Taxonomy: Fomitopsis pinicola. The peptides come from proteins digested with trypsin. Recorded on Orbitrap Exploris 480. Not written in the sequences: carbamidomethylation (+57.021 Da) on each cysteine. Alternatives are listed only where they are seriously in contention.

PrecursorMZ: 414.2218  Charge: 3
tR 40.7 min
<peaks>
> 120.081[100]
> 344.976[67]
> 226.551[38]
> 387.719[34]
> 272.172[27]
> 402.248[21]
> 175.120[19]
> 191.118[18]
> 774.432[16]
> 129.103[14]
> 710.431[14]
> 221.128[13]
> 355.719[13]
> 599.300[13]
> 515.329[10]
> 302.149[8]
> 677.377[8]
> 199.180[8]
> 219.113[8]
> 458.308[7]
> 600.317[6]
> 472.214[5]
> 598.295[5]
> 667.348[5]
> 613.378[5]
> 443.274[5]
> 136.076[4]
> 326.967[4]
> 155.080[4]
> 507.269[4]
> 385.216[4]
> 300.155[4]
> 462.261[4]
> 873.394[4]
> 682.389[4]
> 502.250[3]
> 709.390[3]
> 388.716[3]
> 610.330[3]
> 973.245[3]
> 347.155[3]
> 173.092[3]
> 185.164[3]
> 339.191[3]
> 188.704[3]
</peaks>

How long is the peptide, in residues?
It has 11 residues.

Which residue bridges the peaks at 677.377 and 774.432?
Gap of 97.055 observed, consistent with residue mass 97.053 for proline (P).

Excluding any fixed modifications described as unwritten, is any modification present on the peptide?
Yes. To report: oxidation on M9.

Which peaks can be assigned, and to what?
imm. F (120.08); y1 (175.12); a2 (191.12); b2 (219.11); b3-H2O (302.15); y6 2+ (339.19); y7-CH4SO 2+ (355.72); y7 2+ (387.72); y4-CH4SO (443.27); y4 (507.27); int. PGIGM(ox)K (600.32); y6-CH4SO (613.38); y6 (677.38); y7-CH4SO (710.43); y7 (774.43)

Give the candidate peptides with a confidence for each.
  FATFPGIGM(ox)KR (very high, 99%)

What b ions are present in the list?
b2.

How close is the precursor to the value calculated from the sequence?
The error is +0.1 ppm relative to the theoretical m/z of 414.2217.

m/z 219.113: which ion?
m/z 219.113 is assigned as b2, that is, the first 2 residues (FA), charge 1+.